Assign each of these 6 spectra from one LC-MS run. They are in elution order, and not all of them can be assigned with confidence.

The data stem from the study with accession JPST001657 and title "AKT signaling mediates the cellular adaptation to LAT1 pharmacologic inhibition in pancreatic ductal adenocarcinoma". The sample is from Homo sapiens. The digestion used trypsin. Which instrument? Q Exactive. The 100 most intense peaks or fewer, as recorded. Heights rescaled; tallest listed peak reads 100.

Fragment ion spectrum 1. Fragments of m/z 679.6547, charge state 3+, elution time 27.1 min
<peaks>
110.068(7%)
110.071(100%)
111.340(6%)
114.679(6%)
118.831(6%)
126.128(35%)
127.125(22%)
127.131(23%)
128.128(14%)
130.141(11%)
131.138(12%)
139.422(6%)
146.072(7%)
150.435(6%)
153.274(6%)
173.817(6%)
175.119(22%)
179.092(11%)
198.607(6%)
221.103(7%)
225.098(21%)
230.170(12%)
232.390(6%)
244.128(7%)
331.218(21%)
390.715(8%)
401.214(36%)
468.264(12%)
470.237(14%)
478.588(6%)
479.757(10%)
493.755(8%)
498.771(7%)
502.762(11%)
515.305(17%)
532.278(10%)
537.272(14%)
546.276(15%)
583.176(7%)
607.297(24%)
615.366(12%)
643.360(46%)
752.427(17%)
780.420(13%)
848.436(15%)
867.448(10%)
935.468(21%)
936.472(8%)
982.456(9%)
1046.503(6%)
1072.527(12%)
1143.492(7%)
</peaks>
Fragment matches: y1 +R 175.119; y3 +PE 401.214; b1 +(+229.16)-T 331.218; b3 +PS 515.305; b4 +Q 643.360; b5 +H 780.420; b5²⁺ 390.715; b6 +S 867.448; b7²⁺ +H 502.762; b8²⁺ +S 546.276; y4-H3PO4 470.237; y5-H3PO4 607.297; y7-H3PO4 848.436; y8-H3PO4 935.468; y9-H3PO4 1072.527; b7-H2O²⁺ 493.755; b8-H2O²⁺ 537.272; a4 615.366; a5 752.427; internal HS 225.098; H immonium 110.071; whole tag 230.170; reporter 126.128; reporter 127.125; reporter 127.131; reporter 128.128; reporter 130.141; reporter 131.138; y8-H3PO4 M+1 936.472
Rank 1: (+229.16)-TPSQHSHSIQHS(+79.97)PER
Conf.: 99%
Precursor mass error: -0.3 ppm
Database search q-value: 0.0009
Source protein: Bcl-2-associated transcription factor 1 (BCLAF1, Q9NYF8)
Neutral mass: 2035.942 Da
Order not fixed by the main ion series: P2-S3, I9-S12, P13-E14

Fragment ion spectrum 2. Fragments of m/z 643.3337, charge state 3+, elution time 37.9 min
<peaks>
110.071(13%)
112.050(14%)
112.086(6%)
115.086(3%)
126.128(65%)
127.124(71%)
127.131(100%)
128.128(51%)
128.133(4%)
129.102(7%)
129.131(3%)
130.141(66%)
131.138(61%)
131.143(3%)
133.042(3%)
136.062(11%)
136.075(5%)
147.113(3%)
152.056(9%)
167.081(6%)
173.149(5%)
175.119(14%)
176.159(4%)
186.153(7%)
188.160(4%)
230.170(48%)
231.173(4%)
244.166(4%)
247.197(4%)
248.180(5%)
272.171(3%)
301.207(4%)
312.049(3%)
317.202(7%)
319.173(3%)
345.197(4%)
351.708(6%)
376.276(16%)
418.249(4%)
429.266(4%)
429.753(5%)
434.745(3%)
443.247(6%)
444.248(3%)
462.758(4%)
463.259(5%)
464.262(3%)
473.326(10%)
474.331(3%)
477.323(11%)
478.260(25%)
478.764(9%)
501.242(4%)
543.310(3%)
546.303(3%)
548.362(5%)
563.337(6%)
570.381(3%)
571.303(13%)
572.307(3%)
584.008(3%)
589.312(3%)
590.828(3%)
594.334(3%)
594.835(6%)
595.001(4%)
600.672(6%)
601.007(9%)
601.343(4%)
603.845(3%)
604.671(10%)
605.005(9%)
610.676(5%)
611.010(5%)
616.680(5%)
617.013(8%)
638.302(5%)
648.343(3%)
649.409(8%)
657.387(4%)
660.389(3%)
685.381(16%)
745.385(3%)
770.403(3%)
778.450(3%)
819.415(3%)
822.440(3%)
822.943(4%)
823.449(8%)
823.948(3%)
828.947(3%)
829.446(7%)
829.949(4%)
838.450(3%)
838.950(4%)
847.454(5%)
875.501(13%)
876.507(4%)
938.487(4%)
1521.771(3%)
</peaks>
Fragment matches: y1 +K(+229.16) 376.276; y2 +T 477.323; y3 +A 548.362; y4 +T 649.409; y5 +E 778.450; y6 +P 875.501; b1 +(+229.16)-S 317.202; b2 +T 418.249; b3 +Q 546.303; b4²⁺ +R 351.708; b4-NH3 685.381; b6-H3PO4²⁺ 434.745; b7-H3PO4²⁺ 478.260; prec-H3PO4³⁺ 610.676; R-NH3 immonium 112.086; whole tag 230.170; reporter 126.128; reporter 127.124; reporter 127.131; reporter 128.128; reporter 128.133; reporter 129.131; reporter 130.141; reporter 131.138; reporter 131.143; whole tag M+1 231.173; b7-H3PO4²⁺ M+1 478.764; prec-H3PO4³⁺ M+1 611.010; y6 M+1 876.507
Rank 1: (+229.16)-STQRPS(+79.97)SPETATK(+229.16)
Conf.: 55%
Also possible: (+229.16)-STQRPSS(+79.97)PETATK(+229.16) (confidence 45%)
Source protein: Serine/arginine repetitive matrix protein 2 (SRRM2, Q9UQ35)
Neutral mass: 1926.979 Da

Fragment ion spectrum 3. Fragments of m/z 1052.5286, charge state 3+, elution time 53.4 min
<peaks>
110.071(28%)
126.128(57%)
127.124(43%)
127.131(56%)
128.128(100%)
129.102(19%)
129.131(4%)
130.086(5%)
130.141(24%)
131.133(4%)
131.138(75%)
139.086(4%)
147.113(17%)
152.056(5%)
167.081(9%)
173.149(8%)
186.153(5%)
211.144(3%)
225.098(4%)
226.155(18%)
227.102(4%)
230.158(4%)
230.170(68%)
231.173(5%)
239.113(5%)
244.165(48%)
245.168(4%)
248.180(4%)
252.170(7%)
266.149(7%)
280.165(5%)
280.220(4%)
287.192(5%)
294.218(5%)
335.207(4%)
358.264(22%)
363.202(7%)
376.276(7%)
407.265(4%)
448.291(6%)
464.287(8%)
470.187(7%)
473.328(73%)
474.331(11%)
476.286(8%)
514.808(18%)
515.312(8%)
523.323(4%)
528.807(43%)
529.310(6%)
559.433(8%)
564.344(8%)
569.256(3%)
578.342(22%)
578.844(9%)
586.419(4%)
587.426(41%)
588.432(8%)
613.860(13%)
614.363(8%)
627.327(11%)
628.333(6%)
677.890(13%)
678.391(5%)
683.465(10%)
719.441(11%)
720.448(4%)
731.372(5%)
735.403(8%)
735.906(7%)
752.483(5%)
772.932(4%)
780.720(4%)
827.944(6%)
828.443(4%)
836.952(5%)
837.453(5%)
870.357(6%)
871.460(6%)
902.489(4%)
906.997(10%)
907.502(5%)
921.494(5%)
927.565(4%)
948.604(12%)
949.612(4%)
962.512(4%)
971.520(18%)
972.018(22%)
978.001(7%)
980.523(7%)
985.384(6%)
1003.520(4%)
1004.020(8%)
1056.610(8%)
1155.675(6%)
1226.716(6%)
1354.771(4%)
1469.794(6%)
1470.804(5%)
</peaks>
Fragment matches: nothing assigned
Rank 1: no peptide assigned
Neutral mass: 3154.564 Da

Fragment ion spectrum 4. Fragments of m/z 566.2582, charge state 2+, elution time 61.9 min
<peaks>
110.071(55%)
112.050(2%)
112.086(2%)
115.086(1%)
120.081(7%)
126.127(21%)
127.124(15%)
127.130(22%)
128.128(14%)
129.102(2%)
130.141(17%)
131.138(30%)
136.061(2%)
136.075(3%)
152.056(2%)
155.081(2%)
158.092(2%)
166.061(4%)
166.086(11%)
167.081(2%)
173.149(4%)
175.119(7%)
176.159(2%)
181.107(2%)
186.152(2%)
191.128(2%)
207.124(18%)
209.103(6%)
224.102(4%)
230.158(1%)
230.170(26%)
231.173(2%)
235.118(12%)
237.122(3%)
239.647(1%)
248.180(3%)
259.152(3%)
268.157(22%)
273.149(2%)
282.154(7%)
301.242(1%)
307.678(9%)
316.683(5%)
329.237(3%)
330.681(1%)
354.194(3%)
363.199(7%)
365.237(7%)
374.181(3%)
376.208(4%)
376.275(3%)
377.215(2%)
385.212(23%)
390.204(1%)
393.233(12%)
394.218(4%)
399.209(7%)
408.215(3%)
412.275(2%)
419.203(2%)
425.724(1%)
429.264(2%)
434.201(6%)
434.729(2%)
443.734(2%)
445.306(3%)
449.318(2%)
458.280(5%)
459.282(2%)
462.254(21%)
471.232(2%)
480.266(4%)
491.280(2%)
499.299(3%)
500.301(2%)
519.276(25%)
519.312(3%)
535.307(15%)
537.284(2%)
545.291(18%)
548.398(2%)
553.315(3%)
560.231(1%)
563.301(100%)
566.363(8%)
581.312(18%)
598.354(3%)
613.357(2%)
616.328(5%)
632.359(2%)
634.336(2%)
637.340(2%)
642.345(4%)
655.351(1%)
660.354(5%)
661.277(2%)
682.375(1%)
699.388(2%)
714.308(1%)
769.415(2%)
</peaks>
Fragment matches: y1 +F 166.086; y2 +A 237.122; y3 +H 374.181; y4 +P 471.232; b1 +(+229.16)-Y 393.233; b2 +S(+79.97) 560.231; b3 +T 661.277; b2-H3PO4 462.254; b3-H3PO4 563.301; b4-H3PO4 660.354; b5-H3PO4²⁺ 399.209; b6-H3PO4²⁺ 434.729; a1 365.237; H immonium 110.071; F immonium 120.081; Y immonium 136.075; whole tag 230.170; reporter 126.127; reporter 127.124; reporter 127.130; reporter 128.128; reporter 130.141; reporter 131.138; whole tag M+1 231.173
Rank 1: (+229.16)-YS(+79.97)TPHAF
Conf.: 50%
Also possible: (+229.16)-YST(+79.97)PHAF (confidence 45%)
Source protein: RAF proto-oncogene serine/threonine-protein kinase (RAF1, P04049)
Neutral mass: 1130.502 Da

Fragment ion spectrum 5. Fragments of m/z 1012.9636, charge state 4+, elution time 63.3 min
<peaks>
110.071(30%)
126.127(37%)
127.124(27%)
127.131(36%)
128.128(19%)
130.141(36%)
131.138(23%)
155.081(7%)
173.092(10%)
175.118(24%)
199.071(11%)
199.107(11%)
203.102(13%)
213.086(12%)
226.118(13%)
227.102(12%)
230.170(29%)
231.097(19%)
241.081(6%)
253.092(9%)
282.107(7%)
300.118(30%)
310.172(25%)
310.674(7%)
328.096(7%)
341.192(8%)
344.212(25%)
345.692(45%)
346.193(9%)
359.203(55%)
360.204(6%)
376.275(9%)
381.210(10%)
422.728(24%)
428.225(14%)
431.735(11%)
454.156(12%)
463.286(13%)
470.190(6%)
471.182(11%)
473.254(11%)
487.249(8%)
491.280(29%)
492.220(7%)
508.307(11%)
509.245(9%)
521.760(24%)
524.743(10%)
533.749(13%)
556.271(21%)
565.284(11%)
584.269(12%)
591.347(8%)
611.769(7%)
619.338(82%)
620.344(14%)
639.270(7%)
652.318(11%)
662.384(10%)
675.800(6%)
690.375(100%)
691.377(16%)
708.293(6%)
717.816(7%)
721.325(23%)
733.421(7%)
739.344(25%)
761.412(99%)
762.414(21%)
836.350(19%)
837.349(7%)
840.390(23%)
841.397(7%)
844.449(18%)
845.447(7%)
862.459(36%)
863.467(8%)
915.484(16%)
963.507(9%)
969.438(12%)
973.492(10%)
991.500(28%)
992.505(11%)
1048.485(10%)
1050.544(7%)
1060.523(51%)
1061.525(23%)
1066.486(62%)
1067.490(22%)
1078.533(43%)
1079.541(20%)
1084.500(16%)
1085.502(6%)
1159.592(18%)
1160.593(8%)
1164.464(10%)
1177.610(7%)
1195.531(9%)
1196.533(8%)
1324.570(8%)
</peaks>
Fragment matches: y1 +R 175.118; y3 +PS 359.203; y10 1164.464; b1 +(+229.16)-N 344.212; b2 +F 491.280; b3 +Q 619.338; b4 +A 690.375; b5 +A 761.412; b6 +T 862.459; b7 +E 991.500; b8 +S 1078.533; b9 +V 1177.610; y3-H2O 341.192; y4-H3PO4 428.225; y5-H3PO4 565.284; y6-H3PO4 652.318; y7-H3PO4 739.344; y8-H3PO4 840.390; y9-H3PO4 969.438; y10-H3PO4 1066.486; y10-H3PO4²⁺ 533.749; y11-H3PO4 1195.531; y12-H3PO4 1324.570; b6-H2O 844.449; b7-H2O 973.492; b8-H2O 1060.523; b9-H2O 1159.592; a2 463.286; a3 591.347; a4 662.384; a5 733.421; a7 963.507; a8 1050.544; internal AT-H2O 155.081; internal AT 173.092; internal EP-CO 199.107; internal TE-CO 203.102; internal TE-H2O 213.086; internal EP 227.102; internal TE 231.097; internal PETSSH 639.270; H immonium 110.071; whole tag 230.170; reporter 126.127; reporter 127.124; reporter 127.131; reporter 128.128; reporter 130.141; reporter 131.138; y3 M+1 360.204; b3 M+1 620.344; b4 M+1 691.377; b5 M+1 762.414; y8-H3PO4 M+1 841.397; b6-H2O M+1 845.447; b6 M+1 863.467; b7 M+1 992.505; b8-H2O M+1 1061.525; y10-H3PO4 M+1 1067.490; b8 M+1 1079.541; b9-H2O M+1 1160.593; y11-H3PO4 M+1 1196.533
Rank 1: (+229.16)-NFQAATESVPNSGNIHNGSLEQTEEPETSSHS(+79.97)PSR as its M+1 isotope
Conf.: 98%
Source protein: Protein FAM193A (FAM193A, P78312)
Neutral mass: 4047.825 Da (M+1 peak)
Order not fixed by the main ion series: P10-E25, P26-S32, P33-S34

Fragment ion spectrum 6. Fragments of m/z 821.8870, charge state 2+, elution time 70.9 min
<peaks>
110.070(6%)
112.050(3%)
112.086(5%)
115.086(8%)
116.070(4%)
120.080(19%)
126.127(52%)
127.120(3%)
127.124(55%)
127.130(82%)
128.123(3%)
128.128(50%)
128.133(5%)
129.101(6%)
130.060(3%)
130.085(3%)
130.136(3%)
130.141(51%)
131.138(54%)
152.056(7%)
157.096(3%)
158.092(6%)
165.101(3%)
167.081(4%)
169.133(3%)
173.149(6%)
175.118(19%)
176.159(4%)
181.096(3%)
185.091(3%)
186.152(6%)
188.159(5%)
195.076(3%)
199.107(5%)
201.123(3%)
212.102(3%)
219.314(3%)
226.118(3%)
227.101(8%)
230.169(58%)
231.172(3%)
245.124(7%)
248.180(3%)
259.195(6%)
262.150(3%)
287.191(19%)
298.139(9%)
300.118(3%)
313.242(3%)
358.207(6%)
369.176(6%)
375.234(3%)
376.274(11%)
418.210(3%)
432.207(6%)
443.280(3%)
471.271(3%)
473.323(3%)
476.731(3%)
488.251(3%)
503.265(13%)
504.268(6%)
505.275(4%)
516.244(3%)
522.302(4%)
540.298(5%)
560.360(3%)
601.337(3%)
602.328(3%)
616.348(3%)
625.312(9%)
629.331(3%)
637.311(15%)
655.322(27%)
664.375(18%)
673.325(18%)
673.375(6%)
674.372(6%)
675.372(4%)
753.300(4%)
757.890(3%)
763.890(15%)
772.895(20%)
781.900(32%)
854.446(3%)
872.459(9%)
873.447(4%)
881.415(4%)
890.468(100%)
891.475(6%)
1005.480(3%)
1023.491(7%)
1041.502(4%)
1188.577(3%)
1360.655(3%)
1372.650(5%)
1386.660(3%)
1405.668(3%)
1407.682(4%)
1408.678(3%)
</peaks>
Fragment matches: y1 +R 175.118; y2 +S 262.150; y3 +L 375.234; y4 +F 522.302; y6 +AA 664.375; y8 +PE 890.468; b1 +(+229.16)-G 287.191; b3 +PS 471.271; b5 +S(+79.97)D 753.300; y1-NH3 158.092; y2-NH3 245.124; y3-NH3 358.207; y8-H2O 872.459; y8-NH3 873.447; b4-H3PO4 540.298; b5-H3PO4 655.322; b7-H3PO4 881.415; b9-H3PO4 1023.491; a1 259.195; a3 443.280; prec-H3PO4²⁺ 772.895; internal PS-CO 157.096; internal PS-H2O 167.081; internal PS 185.091; internal PE-CO 199.107; internal LS 201.123; internal PE 227.101; internal PEA 298.139; internal PEAA 369.176; internal PEAAF 516.244; internal PEAAFL 629.331; R-NH3 immonium 112.086; F immonium 120.080; whole tag 230.169; reporter 126.127; reporter 127.120; reporter 127.124; reporter 127.130; reporter 128.123; reporter 128.128; reporter 128.133; reporter 130.136; reporter 130.141; reporter 131.138; whole tag M+1 231.172; y8 M+1 891.475
Rank 1: (+229.16)-GPSS(+79.97)DPEAAFLSR
Conf.: 98%
Precursor mass error: -0.5 ppm
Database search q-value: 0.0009
Source protein: Serine/threonine-protein kinase WNK1 (WNK1, Q9H4A3)
Neutral mass: 1641.759 Da
Order not fixed by the main ion series: P2-S3, S4-D5, P6-E7